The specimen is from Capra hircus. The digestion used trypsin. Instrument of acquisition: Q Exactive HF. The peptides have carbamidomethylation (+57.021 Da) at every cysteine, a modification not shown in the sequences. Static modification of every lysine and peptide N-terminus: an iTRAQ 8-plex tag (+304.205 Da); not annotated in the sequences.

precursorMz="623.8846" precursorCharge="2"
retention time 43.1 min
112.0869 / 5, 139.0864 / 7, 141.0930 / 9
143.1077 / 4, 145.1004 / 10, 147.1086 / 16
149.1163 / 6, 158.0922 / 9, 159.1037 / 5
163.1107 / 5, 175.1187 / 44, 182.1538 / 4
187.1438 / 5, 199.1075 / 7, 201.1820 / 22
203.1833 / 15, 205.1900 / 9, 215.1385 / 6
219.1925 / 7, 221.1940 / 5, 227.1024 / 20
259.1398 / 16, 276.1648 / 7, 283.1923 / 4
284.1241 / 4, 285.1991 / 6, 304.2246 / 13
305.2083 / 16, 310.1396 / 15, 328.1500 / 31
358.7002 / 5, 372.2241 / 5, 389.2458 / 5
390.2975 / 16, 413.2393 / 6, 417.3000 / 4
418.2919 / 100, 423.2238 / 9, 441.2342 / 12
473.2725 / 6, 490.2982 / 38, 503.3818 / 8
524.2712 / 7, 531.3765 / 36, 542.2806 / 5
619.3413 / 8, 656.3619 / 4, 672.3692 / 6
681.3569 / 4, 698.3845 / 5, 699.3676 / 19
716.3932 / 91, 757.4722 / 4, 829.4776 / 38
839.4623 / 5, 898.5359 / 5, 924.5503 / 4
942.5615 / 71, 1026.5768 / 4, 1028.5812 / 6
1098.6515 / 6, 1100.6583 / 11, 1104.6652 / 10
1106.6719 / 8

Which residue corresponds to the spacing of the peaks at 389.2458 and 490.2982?
The residue mass of threonine (T) is 101.0477, which matches the gap of 101.0524.

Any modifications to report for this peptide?
No modifications to list.

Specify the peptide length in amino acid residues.
Residues: 8.

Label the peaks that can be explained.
{"175.1187": "y1 +R", "276.1648": "y2 +T", "389.2458": "y3 +L", "490.2982": "y4 +T", "619.3413": "y5 +E", "716.3932": "y6 +P", "358.7002": "y6++", "829.4776": "y7 +I", "418.2919": "b1 +L", "531.3765": "b2 +I", "757.4722": "b4 +PE", "158.0922": "y1-NH3", "259.1398": "y2-NH3", "372.2241": "y3-NH3", "473.2725": "y4-NH3", "698.3845": "y6-H2O", "699.3676": "y6-NH3", "390.2975": "a1", "503.3818": "a2", "187.1438": "internal-TL-CO", "199.1075": "internal-PE-CO", "215.1385": "internal-TL", "227.1024": "internal-PE", "310.1396": "internal-PET-H2O", "328.1500": "internal-PET", "441.2342": "internal-IPET", "542.2806": "internal-PETLT", "112.0869": "Imm-R-NH3"}

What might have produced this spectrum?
{"LIPETLTR": "99%"}

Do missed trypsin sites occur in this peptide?
Missed sites: 0.

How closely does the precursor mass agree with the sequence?
Error -4.2 ppm vs. calculated m/z 623.8872.

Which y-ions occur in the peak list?
y1, y2, y3, y4, y5, y6 and y7.

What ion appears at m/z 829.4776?
m/z 829.4776 is due to y7, that is, the last 7 residues (IPETLTR), charge 1+.